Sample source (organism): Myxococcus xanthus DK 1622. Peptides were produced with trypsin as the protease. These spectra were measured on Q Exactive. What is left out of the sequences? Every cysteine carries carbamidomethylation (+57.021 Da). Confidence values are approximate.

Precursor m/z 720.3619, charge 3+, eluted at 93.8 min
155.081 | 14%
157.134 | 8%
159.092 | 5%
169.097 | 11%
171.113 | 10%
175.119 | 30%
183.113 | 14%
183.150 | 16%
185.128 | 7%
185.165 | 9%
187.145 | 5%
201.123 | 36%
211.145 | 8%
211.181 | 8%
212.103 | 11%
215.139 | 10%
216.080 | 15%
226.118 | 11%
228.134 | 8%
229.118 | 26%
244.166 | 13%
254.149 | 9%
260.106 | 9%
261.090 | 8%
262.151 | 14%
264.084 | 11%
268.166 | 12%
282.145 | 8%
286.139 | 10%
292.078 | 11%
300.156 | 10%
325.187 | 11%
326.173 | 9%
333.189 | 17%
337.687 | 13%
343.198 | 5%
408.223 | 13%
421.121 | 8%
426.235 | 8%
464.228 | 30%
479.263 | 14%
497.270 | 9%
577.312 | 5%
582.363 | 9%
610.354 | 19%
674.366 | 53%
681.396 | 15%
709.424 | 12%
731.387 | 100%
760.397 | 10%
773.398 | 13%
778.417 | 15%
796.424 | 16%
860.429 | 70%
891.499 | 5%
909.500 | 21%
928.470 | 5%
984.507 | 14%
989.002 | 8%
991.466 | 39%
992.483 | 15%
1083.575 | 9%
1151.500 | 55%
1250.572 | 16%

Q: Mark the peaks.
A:
y1+ +R 175.12
y2+ +S 262.15
y3+ +A 333.19
y4+ +M 464.23
y5+ +I 577.31
y6+ +P 674.37
y6++ 337.69
y7+ +G 731.39
y8+ +E 860.43
y9+ +M 991.47
y10+ +C 1151.50
y11+ +V 1250.57
b2+ +EV 229.12
b3+ +A 300.16
b9+ 796.42
b10+ +L 909.50
b3-H2O+ 282.15
b10-H2O+ 891.50
a2+ 201.12
int. PG 155.08
int. AL-CO 157.13
int. AP 169.10
int. VA 171.11
int. PI-CO 183.15
int. AL 185.13
int. PI 211.15
int. APG 226.12
int. GLG 228.13
int. VC 260.11
int. ME 261.09
int. CM-CO 264.08
int. VAP 268.17
int. CM 292.08
int. VAPG 325.19
int. LGTA 343.20
int. CME 421.12
int. PGLGT 426.24
int. PGLGTA 497.27

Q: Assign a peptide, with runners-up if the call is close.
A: EVAPGLGTALVCMEGPIMASR
Certainty: almost certain
Next best: none found

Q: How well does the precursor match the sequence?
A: Calc. m/z 720.3601, error +2.5 ppm.

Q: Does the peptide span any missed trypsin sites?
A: None present.

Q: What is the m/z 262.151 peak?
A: m/z 262.151, ion y2+, the last 2 residues (SR), charge 1+.

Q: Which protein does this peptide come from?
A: Aromatic amino acid hydroxylase, biopterin-dependent (MXAN_5127, Q1D242), residues 338 to 358.